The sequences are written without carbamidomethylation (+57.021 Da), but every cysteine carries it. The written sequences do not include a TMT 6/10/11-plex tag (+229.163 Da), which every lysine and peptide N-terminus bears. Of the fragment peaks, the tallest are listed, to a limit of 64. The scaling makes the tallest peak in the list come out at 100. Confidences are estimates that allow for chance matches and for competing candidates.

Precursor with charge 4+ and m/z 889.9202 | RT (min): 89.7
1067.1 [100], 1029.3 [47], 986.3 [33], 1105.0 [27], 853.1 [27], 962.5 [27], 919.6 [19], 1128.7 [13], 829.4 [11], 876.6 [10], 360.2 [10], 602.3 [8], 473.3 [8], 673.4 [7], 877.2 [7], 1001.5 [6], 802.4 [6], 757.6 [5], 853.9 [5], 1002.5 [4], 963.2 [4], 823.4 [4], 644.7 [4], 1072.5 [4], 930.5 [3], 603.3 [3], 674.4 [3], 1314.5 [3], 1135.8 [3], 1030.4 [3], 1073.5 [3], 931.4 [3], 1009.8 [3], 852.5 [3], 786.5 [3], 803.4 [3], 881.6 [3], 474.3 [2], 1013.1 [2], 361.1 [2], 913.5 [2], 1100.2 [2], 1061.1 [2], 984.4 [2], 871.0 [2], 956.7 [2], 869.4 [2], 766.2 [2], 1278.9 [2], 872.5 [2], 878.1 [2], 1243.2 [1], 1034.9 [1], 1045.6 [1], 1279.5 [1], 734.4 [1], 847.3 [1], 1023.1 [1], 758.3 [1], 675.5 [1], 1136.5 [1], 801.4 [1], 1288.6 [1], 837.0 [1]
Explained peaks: y3 at 360.2, y4 at 473.3, y5 at 602.3, y6 at 673.4, y7 at 802.4, y8 at 930.5, y9 at 1001.5, y10 at 1072.5, b12++ at 962.5, b18+++ at 829.4, b19+++ at 853.1, b20++ at 1314.5, b20+++ at 876.6, y3 isotope at 361.1, y4 isotope at 474.3, y5 isotope at 603.3, y6 isotope at 674.4, y7 isotope at 803.4, y9 isotope at 1002.5, y10 isotope at 1073.5
Candidate sequences:
1. RKQDDADQDMMMAGM[Oxidation]ASQAAQEAEINAR - 65%
2. RKQDDADQDMMM[Oxidation]AGMASQAAQEAEINAR - 10%
3. RKQDDADQDMM[Oxidation]MAGMASQAAQEAEINAR - 10%
4. RKQDDADQDM[Oxidation]MMAGMASQAAQEAEINAR - 10%
Positional isomers that this scan does not fully resolve.
Protein match: Laminin subunit gamma-1 (LAMC1, P11047); Residues: 1477-1504; Taxon: Homo sapiens; Neutral mass: 3555.652 Da

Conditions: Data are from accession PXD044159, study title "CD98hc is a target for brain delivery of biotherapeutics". The biological source of the sample is Homo sapiens. Protease: trypsin. Instrument used: Orbitrap Fusion. Fragmentation used: CID. Fragments were measured at unit resolution, so match them within 0.5 m/z.